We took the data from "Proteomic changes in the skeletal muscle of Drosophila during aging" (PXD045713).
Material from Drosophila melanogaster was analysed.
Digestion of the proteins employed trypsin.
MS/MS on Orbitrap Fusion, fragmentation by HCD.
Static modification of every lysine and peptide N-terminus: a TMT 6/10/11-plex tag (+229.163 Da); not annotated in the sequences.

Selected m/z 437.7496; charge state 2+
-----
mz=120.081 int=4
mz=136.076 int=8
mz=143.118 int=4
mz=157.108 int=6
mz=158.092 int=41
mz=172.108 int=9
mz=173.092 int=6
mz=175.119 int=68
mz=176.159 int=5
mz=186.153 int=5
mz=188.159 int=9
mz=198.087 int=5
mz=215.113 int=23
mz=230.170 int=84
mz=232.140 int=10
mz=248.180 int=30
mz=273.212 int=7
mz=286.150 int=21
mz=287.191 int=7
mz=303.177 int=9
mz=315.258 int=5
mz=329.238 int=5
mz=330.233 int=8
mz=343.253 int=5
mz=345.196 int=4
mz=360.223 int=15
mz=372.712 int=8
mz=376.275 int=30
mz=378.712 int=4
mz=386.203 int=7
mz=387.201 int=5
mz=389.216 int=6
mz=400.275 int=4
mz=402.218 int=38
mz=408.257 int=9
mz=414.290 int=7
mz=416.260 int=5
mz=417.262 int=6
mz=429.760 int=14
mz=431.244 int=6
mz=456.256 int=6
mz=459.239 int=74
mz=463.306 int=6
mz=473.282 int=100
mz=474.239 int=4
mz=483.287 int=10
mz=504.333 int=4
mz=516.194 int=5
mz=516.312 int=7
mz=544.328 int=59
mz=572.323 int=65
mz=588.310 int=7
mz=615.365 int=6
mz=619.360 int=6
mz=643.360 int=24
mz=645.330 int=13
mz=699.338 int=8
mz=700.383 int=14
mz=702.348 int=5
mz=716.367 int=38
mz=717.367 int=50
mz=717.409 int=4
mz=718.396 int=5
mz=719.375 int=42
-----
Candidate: GDGIAGR
Probability correct: 99%
Mods: only the fixed ones | Mass error: -2.8 ppm | Bonds covered: 6 of 6 | Protein: 2-oxoisovalerate dehydrogenase subunit alpha (Bckdha, Q9VHB8) | Residues: 274-280 | Precursor neutral mass: 873.485 Da
Annotation:
-----
mz=120.081 int=4 none
mz=136.076 int=8 none
mz=143.118 int=4 none
mz=157.108 int=6 y1-H2O+
mz=158.092 int=41 y1-NH3+
mz=172.108 int=9 none
mz=173.092 int=6 none
mz=175.119 int=68 y1+
mz=176.159 int=5 none
mz=186.153 int=5 none
mz=188.159 int=9 none
mz=198.087 int=5 none
mz=215.113 int=23 y2-NH3+
mz=230.170 int=84 intact tag
mz=232.140 int=10 y2+
mz=248.180 int=30 none
mz=273.212 int=7 none
mz=286.150 int=21 y3-NH3+
mz=287.191 int=7 b1+
mz=303.177 int=9 y3+
mz=315.258 int=5 none
mz=329.238 int=5 none
mz=330.233 int=8 none
mz=343.253 int=5 none
mz=345.196 int=4 none
mz=360.223 int=15 none
mz=372.712 int=8 none
mz=376.275 int=30 none
mz=378.712 int=4 none
mz=386.203 int=7 none
mz=387.201 int=5 none
mz=389.216 int=6 none
mz=400.275 int=4 none
mz=402.218 int=38 b2+
mz=408.257 int=9 none
mz=414.290 int=7 none
mz=416.260 int=5 y4+
mz=417.262 int=6 none
mz=429.760 int=14 none
mz=431.244 int=6 a3+
mz=456.256 int=6 y5-NH3+
mz=459.239 int=74 b3+
mz=463.306 int=6 none
mz=473.282 int=100 y5+
mz=474.239 int=4 none
mz=483.287 int=10 none
mz=504.333 int=4 none
mz=516.194 int=5 none
mz=516.312 int=7 none
mz=544.328 int=59 a4+
mz=572.323 int=65 b4+
mz=588.310 int=7 y6+
mz=615.365 int=6 a5+
mz=619.360 int=6 none
mz=643.360 int=24 b5+
mz=645.330 int=13 none
mz=699.338 int=8 none
mz=700.383 int=14 b6+
mz=702.348 int=5 none
mz=716.367 int=38 none
mz=717.367 int=50 none
mz=717.409 int=4 none
mz=718.396 int=5 none
mz=719.375 int=42 none
-----